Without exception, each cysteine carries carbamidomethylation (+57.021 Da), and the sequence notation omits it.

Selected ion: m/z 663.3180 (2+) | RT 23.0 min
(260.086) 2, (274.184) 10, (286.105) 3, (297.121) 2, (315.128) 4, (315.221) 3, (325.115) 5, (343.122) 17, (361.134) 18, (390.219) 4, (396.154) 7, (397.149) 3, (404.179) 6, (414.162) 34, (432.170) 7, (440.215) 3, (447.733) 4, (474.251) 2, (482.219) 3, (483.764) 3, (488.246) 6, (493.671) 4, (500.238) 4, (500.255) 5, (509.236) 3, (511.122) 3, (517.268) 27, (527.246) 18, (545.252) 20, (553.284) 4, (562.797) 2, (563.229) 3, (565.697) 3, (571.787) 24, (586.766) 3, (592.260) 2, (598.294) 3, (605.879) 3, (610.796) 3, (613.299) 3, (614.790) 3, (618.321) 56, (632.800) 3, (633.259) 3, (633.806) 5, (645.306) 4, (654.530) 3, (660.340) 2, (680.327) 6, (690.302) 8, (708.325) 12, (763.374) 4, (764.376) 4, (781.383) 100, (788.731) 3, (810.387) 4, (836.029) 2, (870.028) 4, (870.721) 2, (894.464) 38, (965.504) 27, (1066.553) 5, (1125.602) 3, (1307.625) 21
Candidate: SDGTALYTQDVR
Estimated confidence: almost certain, 99%
Calculated mass: 1324.6259 Da | Error: -3.4 ppm | Explained intensity: 72% | Bond coverage: 7 of 11 | Source protein: Aerobic-type carbon monoxide dehydrogenase, large subunit CoxL (CCNA_00021, A0A0H3C4A2) | Residues: 215-226
Peak identities: [(274.184, "y_2"), (517.268, "y_4"), (618.321, "y_5"), (781.383, "y_6"), (894.464, "y_7"), (447.733, "y_7++"), (965.504, "y_8"), (1066.553, "y_9"), (260.086, "b_3"), (361.134, "b_4"), (432.170, "b_5"), (545.252, "b_6"), (708.325, "b_7"), (500.238, "y_4-NH3"), (763.374, "y_6-H2O"), (474.251, "y_8-H2O++"), (553.284, "y_10-H2O++"), (610.796, "y_11-H2O++"), (343.122, "b_4-H2O"), (414.162, "b_5-H2O"), (527.246, "b_6-H2O"), (690.302, "b_7-H2O"), (404.179, "a_5"), (680.327, "a_7")]

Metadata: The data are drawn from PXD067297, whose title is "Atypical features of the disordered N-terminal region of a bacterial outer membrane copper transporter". The specimen is from Caulobacter vibrioides NA1000. Sample details: strain: NA1000; medium: PYE. Cleavage enzyme: trypsin. The measurements were made on timsTOF Pro.